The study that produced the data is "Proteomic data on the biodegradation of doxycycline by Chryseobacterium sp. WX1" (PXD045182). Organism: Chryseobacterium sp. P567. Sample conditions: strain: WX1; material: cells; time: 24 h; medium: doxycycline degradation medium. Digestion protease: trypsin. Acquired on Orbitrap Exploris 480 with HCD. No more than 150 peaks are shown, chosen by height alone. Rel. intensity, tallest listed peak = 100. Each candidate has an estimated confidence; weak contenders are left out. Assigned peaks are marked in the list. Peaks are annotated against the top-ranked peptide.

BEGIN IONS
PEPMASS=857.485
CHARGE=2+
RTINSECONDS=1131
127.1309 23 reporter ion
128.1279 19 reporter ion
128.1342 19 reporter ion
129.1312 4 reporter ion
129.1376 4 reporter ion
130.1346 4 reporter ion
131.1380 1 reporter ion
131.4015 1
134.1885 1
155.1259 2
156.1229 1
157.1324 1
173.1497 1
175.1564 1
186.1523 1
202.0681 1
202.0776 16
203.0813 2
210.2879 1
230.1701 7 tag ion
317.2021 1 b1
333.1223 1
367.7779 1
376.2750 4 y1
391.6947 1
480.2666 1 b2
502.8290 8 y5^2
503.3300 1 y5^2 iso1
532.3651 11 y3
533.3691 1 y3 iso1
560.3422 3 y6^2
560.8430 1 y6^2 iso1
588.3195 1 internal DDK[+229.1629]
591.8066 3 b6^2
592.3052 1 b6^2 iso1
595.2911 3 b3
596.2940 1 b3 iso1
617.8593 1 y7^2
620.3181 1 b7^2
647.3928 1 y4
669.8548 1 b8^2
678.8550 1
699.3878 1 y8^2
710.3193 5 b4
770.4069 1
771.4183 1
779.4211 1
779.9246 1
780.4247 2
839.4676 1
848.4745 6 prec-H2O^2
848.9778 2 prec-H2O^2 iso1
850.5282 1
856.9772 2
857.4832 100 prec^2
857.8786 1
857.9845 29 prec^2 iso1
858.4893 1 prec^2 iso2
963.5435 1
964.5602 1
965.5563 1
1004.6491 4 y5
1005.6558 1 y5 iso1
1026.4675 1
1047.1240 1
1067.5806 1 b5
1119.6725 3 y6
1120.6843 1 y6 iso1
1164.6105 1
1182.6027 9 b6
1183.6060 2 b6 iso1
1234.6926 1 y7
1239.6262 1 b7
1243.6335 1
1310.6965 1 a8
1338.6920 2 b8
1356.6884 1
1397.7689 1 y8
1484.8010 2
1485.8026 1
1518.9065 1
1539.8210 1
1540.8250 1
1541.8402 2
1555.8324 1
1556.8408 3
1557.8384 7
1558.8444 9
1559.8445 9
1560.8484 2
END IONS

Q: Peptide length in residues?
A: Residue count: 9.

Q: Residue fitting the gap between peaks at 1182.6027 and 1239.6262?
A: Here the gap is 57.0235, a match for glycine (G) with its residue mass of 57.0215.

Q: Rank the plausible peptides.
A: [+229.1629]-SYDDK[+229.1629]DGVK[+229.1629] (confidence 99%)

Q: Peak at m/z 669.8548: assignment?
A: At m/z 669.8548: b8^2, corresponding to the first 8 residues (SYDDKDGV), charge 2+.

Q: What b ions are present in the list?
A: b1, b2, b3, b4, b5, b6, b7 and b8.